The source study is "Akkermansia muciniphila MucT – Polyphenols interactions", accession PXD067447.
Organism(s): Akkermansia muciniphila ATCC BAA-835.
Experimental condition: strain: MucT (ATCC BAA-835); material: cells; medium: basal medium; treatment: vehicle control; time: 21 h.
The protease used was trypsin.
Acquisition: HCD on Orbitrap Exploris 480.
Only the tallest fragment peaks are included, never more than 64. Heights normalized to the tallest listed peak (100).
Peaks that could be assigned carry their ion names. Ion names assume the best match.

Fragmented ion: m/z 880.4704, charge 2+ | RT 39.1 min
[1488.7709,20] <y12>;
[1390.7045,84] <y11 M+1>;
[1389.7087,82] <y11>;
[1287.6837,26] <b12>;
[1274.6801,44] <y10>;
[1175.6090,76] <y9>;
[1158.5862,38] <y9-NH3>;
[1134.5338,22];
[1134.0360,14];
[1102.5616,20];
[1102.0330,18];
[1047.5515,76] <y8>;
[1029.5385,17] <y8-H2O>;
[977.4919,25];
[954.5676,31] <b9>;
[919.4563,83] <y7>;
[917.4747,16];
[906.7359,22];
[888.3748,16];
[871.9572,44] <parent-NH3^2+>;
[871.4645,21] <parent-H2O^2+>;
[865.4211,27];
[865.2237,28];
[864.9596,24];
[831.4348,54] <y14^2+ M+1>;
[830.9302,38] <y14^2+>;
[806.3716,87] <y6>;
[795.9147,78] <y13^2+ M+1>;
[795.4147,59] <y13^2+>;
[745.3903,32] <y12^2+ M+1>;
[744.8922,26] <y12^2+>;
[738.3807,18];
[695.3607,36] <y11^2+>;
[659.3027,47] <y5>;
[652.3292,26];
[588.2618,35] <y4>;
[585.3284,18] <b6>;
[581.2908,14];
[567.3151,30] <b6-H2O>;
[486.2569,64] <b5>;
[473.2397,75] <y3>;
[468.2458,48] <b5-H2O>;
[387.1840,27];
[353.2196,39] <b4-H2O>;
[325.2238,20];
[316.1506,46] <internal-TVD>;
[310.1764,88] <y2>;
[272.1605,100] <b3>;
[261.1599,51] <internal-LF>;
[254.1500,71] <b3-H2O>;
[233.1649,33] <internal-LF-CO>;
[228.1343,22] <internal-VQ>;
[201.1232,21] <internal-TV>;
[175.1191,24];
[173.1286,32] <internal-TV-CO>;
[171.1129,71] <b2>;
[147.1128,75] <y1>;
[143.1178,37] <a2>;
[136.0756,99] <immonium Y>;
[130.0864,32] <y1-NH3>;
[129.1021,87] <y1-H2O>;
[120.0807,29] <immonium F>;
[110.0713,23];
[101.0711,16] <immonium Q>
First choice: VATVDVQKLFADYYK
Probability correct: 99%
Alternatives: none close
Modified residues: none; Error: +4.0 ppm; Bond coverage: 14 of 14; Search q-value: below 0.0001; Protein: Outer membrane chaperone Skp (OmpH) (Amuc_0405, B2UND1); Protein positions: 26-40; Taxon: Akkermansia muciniphila; Neutral mass: 1758.926 Da; Residues whose order the peaks leave open: none